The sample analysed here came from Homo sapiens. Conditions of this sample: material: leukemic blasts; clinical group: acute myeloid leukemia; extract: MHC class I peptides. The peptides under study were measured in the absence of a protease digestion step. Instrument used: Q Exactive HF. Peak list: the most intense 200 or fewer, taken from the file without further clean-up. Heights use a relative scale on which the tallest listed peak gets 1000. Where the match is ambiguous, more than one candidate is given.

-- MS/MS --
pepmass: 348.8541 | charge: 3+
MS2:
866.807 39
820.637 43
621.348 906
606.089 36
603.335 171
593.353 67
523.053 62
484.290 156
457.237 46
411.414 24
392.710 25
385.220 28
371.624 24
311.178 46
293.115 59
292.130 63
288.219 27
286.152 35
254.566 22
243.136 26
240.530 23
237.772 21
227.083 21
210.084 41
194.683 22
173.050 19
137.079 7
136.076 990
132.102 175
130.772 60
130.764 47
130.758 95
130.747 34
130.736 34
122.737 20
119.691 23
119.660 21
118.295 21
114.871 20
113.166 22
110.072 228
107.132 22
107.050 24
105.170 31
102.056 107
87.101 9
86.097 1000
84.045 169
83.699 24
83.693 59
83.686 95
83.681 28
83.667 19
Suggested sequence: ERVVHYEI
Match probability: 99%
Formula: C47H73N13O14; Calculated monoisotopic mass: 1043.5400 Da; Precursor error: +0.5 ppm; Protein: NADH dehydrogenase [ubiquinone] 1 beta subcomplex subunit 8, mitochondrial (NDUFB8, O95169); Position in protein: 179-186; Organism: Homo sapiens; Observed mass: 1043.540 Da
Fragment annotation:
* 132.102 = y1
* 286.152 = b2
* 385.220 = b3
* 484.290 = b4
* 621.348 = b5
* 311.178 = b5²⁺
* 392.710 = b6²⁺
* 243.136 = y2-H2O
* 603.335 = b5-H2O
* 102.056 = a1
* 593.353 = a5
* 293.115 = int YE
* 84.045 = immonium E-H2O
* 86.097 = immonium L/I
* 110.072 = immonium H
* 136.076 = immonium Y
* 87.101 = immonium L/I M+1
* 137.079 = immonium Y M+1